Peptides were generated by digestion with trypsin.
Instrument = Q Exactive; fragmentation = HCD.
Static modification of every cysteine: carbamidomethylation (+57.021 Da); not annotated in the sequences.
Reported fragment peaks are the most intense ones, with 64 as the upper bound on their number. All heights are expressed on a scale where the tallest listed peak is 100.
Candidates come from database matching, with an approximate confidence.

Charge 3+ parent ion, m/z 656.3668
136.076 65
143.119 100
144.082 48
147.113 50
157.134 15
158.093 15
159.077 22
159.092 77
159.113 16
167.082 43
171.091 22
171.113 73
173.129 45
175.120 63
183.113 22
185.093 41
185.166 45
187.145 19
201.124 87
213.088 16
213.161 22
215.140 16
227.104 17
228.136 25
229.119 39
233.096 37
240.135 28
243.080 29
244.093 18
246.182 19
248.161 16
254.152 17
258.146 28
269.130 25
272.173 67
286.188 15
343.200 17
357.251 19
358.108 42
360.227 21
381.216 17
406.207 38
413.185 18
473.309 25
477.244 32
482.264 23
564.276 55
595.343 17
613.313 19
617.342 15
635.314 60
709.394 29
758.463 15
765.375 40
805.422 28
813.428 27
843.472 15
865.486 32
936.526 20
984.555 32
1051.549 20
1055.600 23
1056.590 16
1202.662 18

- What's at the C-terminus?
  K, that is, lysine.

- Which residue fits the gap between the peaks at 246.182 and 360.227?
  They sit 114.045 apart, and that matches asparagine (N) (residue mass 114.043).

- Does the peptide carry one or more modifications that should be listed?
  No reportable modification.

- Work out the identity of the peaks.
  y1 +K (147.113) | y2 +V (246.182) | y3 +N (360.227) | y4 +L (473.309) | y6 +WV (758.463) | y8 +PE (984.555) | y9 +A (1055.600) | y10 +F (1202.662) | b2 +VA (171.113) | b3 +S (258.146) | y3-NH3 (343.200) | b3-H2O (240.135) | a2 (143.119) | internal-PEW (413.185) | Imm-W (159.092)

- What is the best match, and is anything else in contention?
  VASIVASHFAPEWVLNVK 99%

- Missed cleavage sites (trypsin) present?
  None.

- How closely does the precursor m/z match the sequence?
  m/z (calc) = 656.3632; error = +5.6 ppm.